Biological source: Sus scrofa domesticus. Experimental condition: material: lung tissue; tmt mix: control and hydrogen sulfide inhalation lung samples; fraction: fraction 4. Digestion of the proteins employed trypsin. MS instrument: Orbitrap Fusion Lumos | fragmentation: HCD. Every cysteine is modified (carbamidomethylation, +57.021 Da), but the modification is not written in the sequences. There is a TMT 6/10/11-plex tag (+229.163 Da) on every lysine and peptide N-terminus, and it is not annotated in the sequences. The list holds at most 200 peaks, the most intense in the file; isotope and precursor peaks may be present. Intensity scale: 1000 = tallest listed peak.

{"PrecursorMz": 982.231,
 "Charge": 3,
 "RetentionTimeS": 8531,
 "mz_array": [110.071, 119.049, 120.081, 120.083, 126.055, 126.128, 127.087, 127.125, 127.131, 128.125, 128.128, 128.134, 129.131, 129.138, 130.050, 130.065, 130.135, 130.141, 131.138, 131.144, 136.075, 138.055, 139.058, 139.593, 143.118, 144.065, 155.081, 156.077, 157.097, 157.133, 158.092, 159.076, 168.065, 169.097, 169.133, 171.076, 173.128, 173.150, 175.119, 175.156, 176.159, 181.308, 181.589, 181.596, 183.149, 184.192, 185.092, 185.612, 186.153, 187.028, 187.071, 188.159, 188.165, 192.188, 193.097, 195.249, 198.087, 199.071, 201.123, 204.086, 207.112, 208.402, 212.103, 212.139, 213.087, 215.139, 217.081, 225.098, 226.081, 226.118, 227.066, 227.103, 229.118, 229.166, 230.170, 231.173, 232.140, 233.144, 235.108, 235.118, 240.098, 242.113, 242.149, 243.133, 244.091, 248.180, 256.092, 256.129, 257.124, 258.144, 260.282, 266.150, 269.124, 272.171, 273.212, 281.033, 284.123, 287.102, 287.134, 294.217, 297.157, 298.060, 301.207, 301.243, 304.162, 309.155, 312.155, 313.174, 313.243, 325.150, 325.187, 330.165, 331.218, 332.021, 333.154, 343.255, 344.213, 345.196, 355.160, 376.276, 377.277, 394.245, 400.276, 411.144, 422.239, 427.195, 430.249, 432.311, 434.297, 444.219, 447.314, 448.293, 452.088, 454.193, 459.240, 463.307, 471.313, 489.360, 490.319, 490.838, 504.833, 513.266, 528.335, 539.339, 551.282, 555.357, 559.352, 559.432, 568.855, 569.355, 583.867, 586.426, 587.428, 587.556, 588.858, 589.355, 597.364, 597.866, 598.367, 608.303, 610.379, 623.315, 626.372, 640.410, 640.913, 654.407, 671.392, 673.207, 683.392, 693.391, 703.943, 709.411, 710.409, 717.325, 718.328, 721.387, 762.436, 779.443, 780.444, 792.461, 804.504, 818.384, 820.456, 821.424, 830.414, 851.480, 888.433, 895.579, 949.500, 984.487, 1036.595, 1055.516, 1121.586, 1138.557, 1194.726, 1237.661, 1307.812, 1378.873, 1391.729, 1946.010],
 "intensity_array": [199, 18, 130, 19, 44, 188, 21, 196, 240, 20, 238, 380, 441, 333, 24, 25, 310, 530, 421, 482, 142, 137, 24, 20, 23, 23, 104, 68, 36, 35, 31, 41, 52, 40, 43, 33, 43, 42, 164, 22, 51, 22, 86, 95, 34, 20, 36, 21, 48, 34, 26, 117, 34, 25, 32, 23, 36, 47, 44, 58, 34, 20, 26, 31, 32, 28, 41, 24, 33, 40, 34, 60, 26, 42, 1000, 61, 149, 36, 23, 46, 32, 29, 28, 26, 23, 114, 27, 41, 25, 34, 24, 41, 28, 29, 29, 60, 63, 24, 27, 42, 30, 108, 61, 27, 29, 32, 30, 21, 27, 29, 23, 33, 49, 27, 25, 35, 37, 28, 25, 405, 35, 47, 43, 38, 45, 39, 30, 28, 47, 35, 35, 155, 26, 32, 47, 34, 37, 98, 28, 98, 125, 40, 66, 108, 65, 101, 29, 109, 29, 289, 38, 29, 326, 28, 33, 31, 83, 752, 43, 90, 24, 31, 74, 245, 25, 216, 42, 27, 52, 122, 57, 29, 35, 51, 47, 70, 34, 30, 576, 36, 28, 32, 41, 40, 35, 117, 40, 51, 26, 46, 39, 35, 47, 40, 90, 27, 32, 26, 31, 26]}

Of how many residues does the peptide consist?
It contains 22 residues.

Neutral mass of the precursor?
The m/z less the proton mass (1.00728), all multiplied by 3, is 2943.671 Da.

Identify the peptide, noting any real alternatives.
KPPNLEGIVFPGESGLAPGSYK, probability 99%

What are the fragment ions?
376.276 is y1, 539.339 is y2, 626.372 is y3, 683.392 is y4, 780.444 is y5, 851.480 is y6, 1237.661 is y10, 1391.729 is y12, 587.428 is b1, 294.217 is b1^2, 895.579 is b4, 448.293 is b4^2, 504.833 is b5^2, 569.355 is b6^2, 1194.726 is b7, 597.866 is b7^2, 1307.812 is b8, 654.407 is b8^2, 703.943 is b9^2, 762.436 is y5-18, 588.858 is b7-18^2, 559.432 is a1, 226.118 is internal APG, 242.113 is internal PGS, 242.149 is internal GLA, 258.144 is internal SGL, 284.123 is internal PGE, 309.155 is internal PPN, 325.187 is internal PNL, 422.239 is internal PPNL, 551.282 is internal PPNLE, 608.303 is internal PPNLEG, 120.081 is immonium F, 136.075 is immonium Y, 230.170 is cleaved tag, 126.128 is tag reporter, 127.125 is tag reporter, 127.131 is tag reporter, 128.125 is tag reporter, 128.128 is tag reporter, 128.134 is tag reporter, 129.131 is tag reporter, 129.138 is tag reporter, 130.135 is tag reporter, 130.141 is tag reporter, 131.138 is tag reporter, 131.144 is tag reporter, 231.173 is cleaved tag iso1, 377.277 is y1 iso1, 589.355 is b7-18^2 iso1, 598.367 is b7^2 iso1